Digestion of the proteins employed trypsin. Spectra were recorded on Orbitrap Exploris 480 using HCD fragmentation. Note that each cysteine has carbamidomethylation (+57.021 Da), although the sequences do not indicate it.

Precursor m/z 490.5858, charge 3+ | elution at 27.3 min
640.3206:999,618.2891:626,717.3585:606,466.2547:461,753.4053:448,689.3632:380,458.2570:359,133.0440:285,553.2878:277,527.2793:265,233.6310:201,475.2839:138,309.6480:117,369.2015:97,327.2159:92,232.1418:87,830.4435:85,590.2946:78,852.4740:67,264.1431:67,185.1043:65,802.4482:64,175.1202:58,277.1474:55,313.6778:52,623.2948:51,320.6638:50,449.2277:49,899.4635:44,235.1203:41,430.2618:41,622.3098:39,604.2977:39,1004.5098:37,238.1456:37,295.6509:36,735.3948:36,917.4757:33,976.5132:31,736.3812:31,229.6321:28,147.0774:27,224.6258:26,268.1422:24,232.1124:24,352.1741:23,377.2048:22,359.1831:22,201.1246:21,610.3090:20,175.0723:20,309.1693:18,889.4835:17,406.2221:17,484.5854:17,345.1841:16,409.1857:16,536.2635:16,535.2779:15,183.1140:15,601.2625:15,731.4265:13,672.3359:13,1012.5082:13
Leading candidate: RVAMCVLSSPHGR
Assignment confidence: 99%
Not ruled out: nothing close
Modifications: only the fixed ones | Molecular formula: C60H104N22O17S2 | Explained intensity: 89% | Bonds covered: 10 of 12 | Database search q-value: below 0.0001 | Precursor neutral mass: 1468.736 Da
Identified fragments: 133.04: imm C(cam) | 147.08: int SS-CO | 175.07: int SS | 175.12: y(1) | 183.11: int LS-H2O | 185.10: y(3)^2 | 201.12: int LS | 229.63: b(4)^2 | 232.14: y(2) | 233.63: y(4)^2 | 235.12: int PH | 268.14: y(5)-H2O^2 | 277.15: y(5)^2 | 309.65: b(5)^2 | 320.66: y(6)^2 | 327.22: b(3) | 352.17: y(3)-NH3 | 359.18: b(6)^2 | 369.20: y(3) | 377.20: y(7)^2 | 409.19: int SSPH | 430.26: a(4) | 449.23: y(4)-NH3 | 458.26: b(4) | 466.25: y(4) | 484.59: precursor-H2O^3 | 535.28: y(5)-H2O | 536.26: y(5)-NH3 | 553.29: y(5) | 590.29: a(5) | 601.26: b(5)-NH3 | 618.29: b(5) | 622.31: y(6)-H2O | 623.29: y(6)-NH3 | 640.32: y(6) | 689.36: a(6) | 717.36: b(6) | 735.39: y(7)-H2O | 736.38: y(7)-NH3 | 753.41: y(7) | 802.45: a(7) | 830.44: b(7) | 852.47: y(8) | 889.48: a(8) | 899.46: b(8)-H2O | 917.48: b(8) | 976.51: a(9) | 1004.51: b(9) | 1012.51: y(9)